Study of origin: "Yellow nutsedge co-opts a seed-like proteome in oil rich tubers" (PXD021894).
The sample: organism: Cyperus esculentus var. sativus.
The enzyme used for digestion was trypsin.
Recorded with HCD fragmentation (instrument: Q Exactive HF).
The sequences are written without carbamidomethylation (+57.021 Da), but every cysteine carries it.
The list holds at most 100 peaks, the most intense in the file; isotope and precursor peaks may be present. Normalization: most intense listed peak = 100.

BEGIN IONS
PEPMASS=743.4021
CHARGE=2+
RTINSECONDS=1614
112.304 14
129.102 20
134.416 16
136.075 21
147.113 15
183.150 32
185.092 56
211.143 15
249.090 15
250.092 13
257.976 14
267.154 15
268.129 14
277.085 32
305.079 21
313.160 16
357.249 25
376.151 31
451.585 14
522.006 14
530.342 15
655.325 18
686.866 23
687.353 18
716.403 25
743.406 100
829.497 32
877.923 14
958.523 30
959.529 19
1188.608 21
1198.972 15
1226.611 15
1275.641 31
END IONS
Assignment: IPSTEEIADRINK (prob. 99%)
Modifications: none
Precursor error: +4.2 ppm
Bond coverage: 8 of 12
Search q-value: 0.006
Precursor neutral mass: 1484.790 Da
Order taken from the database: T4-E5, A8-D9, R10-N12
Ion assignments: y(7) (829.50), a(2) (183.15), y(11) (1275.64), y(8) (958.52), y(6) (716.40), y(12)++ (686.87), y(10) (1188.61), y(1)-H2O (129.10), y(8) iso1 (959.53), y(1) (147.11), b(2) (211.14), y(4) (530.34)